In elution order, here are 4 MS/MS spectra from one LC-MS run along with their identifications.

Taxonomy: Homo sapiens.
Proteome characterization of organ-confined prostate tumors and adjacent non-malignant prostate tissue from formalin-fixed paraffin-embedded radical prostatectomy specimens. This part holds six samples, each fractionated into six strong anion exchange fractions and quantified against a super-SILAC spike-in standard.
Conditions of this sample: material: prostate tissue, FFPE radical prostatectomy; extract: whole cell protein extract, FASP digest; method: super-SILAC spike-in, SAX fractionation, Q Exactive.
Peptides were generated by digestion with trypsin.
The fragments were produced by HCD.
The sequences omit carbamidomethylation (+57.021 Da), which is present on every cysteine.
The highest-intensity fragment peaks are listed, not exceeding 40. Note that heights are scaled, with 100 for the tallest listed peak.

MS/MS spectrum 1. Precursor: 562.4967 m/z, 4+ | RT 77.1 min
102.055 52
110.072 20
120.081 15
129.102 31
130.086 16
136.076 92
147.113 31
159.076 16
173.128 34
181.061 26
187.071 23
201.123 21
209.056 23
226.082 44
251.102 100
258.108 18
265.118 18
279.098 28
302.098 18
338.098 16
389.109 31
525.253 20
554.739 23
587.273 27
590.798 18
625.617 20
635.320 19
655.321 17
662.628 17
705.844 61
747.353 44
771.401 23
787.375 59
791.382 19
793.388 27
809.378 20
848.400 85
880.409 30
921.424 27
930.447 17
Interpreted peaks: a1 at 102.055, Imm-H at 110.072, y1-18 at 129.102, y1-17 at 130.086, Imm-Y at 136.076, y1 at 147.113, int. SA at 159.076, int. GE at 187.071, b2-18 at 226.082, int. YT at 265.118, int. EN[Deamidated]G at 302.098, y13^3+ at 525.253, y15^3+ at 587.273, y10^2+ at 590.798, y16^3+ at 625.617, y5 at 635.320, y11^2+ at 655.321, y12^2+ at 705.844, y13^2+ at 787.375, y7 at 793.388, y15^2+ at 880.409, y8 at 930.447
Suggested sequence: ENEN[Deamidated]GEYTEHLHSASCQIK
Conf.: 98%
Alternative assignments: nothing close
Elemental formula: C92H139N27O37S
Organism: Homo sapiens
Residues whose order the peaks leave open: E1-E3, G5-E6, H10-L11, S13-A14, S15-I18

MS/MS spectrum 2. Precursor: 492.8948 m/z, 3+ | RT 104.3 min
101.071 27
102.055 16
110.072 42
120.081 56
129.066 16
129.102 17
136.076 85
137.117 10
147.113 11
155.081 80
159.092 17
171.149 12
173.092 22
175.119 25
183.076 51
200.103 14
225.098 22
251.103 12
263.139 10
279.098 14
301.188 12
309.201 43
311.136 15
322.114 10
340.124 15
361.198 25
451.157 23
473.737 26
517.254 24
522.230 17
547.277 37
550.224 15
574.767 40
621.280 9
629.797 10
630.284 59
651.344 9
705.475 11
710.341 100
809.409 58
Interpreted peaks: Imm-Q at 101.071, a1 at 102.055, Imm-H at 110.072, Imm-Y at 136.076, Imm-W at 159.092, a2 at 173.092, y1 at 175.119, b2-18 at 183.076, int. AQ at 200.103, int. SH at 225.098, int. VY at 263.139, b3-18 at 311.136, int. N[Deamidated]SH-18 at 322.114, int. N[Deamidated]SH at 340.124, y2 at 361.198, y6^2+ at 473.737, y7^2+ at 517.254, y3 at 547.277, b9-17^2+ at 550.224, y8^2+ at 574.767, y9-18^2+ at 629.797, y9-17^2+ at 630.284, y4 at 710.341, y5 at 809.409
Suggested sequence: EAQN[Deamidated]SHVYWWR
Conf.: 99%
Alternative assignments: nothing close
Elemental formula: C68H89N19O19
Organism: Homo sapiens
Residues whose order the peaks leave open: E1-Q3

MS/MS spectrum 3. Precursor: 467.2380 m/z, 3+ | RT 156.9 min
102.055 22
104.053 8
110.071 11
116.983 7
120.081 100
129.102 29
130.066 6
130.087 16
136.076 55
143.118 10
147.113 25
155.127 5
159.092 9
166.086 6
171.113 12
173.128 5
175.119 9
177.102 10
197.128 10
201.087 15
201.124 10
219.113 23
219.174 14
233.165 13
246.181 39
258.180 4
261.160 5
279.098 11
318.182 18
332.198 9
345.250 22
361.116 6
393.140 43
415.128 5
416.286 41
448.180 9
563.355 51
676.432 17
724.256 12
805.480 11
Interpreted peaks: Imm-E at 102.055, Imm-M at 104.053, Imm-F at 120.081, y1-18 at 129.102, y1-17 at 130.087, Imm-Y at 136.076, int. AV-28 at 143.118, y1 at 147.113, int. AV at 171.113, y3^2+ at 173.128, int. AE at 201.087, int. FA at 219.113, int. LF-28 at 233.165, y2 at 246.181, int. LF at 261.160, b2 at 279.098, int. FAV at 318.182, int. LFA at 332.198, y3 at 345.250, int. DNM at 361.116, b3 at 393.140, y4 at 416.286, y5 at 563.355, y6 at 676.432, b6 at 724.256, y7 at 805.480
Suggested sequence: YDNMAELFAVVK
Conf.: 99%
Alternative assignments: nothing close
Elemental formula: C64H98N14O19S
Organism: Homo sapiens
Residues whose order the peaks leave open: Y1-D2, M4-A5

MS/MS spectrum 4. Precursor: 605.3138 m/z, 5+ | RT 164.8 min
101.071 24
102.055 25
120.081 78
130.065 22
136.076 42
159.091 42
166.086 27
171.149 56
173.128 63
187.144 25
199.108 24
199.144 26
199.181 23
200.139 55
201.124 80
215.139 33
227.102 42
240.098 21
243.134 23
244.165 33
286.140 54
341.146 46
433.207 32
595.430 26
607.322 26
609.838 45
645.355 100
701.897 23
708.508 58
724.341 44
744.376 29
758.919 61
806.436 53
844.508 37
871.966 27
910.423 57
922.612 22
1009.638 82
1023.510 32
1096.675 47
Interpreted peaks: Imm-Q at 101.071, Imm-E at 102.055, Imm-Y at 136.076, Imm-W at 159.091, a2 at 200.139, y2 at 244.165, int. PEN at 341.146, y10^2+ at 609.838, y11^2+ at 645.355, y12^2+ at 701.897, b6 at 724.341, y13^2+ at 758.919, y7 at 844.508, y15^2+ at 871.966, b7 at 910.423, b8 at 1023.510
Suggested sequence: NIDHMLWLEQPENIATCIALRPYPK
Conf.: 90%
Alternative assignments: nothing close
Elemental formula: C136H212N36O38S2
Organism: Homo sapiens
Residues whose order the peaks leave open: N1-L6, E9-Q10, P11-E12, T16-I18, A19-Y23, P24-K25